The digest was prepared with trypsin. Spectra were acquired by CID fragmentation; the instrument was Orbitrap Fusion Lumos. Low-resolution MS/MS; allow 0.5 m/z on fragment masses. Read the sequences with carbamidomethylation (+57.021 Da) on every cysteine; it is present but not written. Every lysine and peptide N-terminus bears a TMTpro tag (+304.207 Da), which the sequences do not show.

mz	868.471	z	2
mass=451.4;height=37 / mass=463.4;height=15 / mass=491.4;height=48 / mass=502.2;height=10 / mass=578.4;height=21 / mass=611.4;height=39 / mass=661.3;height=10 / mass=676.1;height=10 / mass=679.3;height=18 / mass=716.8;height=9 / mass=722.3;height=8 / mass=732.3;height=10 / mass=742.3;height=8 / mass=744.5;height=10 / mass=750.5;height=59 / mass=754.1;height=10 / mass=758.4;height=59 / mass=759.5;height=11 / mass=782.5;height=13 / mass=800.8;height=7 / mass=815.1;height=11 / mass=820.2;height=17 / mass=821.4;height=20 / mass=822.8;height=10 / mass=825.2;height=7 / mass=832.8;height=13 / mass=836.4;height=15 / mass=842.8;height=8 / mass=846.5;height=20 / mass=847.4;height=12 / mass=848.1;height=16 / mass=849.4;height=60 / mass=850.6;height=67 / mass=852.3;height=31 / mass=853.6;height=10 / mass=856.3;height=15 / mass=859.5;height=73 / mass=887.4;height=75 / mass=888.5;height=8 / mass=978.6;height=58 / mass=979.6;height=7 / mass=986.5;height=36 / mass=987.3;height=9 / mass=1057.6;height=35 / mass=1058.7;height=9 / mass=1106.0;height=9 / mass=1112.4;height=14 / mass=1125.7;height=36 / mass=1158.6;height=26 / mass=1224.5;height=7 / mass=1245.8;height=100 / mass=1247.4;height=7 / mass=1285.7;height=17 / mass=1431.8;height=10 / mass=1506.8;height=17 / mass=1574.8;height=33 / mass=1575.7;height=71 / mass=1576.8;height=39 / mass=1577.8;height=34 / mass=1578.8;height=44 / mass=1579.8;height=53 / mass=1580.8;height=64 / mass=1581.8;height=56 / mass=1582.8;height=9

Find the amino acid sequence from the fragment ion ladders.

Precursor: m/z 868.471; charge: 2+; neutral mass: 1734.927 Da.

For the y series, read from the C-terminus and start from water plus a proton (19.018):
y1 451.4: +432.4 = K(+304.21)
y2 611.4: +160.0 = C(+57.02)
y3 758.4: +147.0 = F
y4 887.4: +129.0 = E
y5 986.5: +99.1 = V
y6 1057.6: +71.1 = A
y7 1158.6: +101.0 = T
y8 1245.8: +87.2 = S
From the last y ion to the whole peptide (MH+): 490.1 = W with the terminal +304.21

Reading from the N-terminal end, the b series starts at a proton (1.007):
b1 491.4: +490.4 = W with the terminal +304.21
b2 578.4: +87.0 = S
b3 679.3: +100.9 = T
b4 750.5: +71.2 = A
b5 849.4: +98.9 = V
b6 978.6: +129.2 = E
b7 1125.7: +147.1 = F
b8 1285.7: +160.0 = C(+57.02)
From the final b ion to the whole peptide (MH+ minus water): 432.2 = K(+304.21)

The match is the peptide WSTAVEFCK. Its calculated mass is 1734.926 Da.

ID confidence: near certain, 99%
Assignments: y1 = 451.4, a1 = 463.4, b1 = 491.4, b2 = 578.4, y2 = 611.4, b3-H2O = 661.3, b3 = 679.3, b4-H2O = 732.3, b4 = 750.5, y3 = 758.4, y3+i = 759.5, b5 = 849.4, prec-H2O(2+) = 859.5, y4 = 887.4, y4+i = 888.5, b6 = 978.6, b6+i = 979.6, y5 = 986.5, y5+i = 987.3, y6 = 1057.6, y6+i = 1058.7, b7 = 1125.7, y7 = 1158.6, y8 = 1245.8, b8 = 1285.7